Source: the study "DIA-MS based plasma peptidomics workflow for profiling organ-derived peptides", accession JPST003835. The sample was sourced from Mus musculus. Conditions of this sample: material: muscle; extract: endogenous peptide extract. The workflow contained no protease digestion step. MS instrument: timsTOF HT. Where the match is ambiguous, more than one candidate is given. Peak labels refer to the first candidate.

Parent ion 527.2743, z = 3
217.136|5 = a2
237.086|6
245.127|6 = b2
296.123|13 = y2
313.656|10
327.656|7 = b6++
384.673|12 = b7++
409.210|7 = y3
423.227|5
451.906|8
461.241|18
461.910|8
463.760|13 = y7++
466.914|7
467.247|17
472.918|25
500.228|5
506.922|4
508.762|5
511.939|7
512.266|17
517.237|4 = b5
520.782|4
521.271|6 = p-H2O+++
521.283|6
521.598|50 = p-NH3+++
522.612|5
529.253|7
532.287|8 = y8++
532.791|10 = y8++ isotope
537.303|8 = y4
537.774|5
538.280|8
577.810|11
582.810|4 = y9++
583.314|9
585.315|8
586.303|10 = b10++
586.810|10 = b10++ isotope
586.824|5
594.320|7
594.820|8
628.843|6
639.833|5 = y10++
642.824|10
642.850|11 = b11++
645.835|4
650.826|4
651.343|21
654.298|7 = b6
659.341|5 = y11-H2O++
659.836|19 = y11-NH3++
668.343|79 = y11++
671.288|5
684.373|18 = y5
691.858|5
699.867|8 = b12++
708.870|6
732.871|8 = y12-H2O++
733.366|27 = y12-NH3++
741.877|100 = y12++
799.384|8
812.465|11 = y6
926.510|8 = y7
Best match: PFGNTHNKFKLNY 99%
Mods: none; Precursor error: +4.3 ppm; Intensity explained: 62%; Taxon: Mus musculus; Order not fixed by the main ion series: none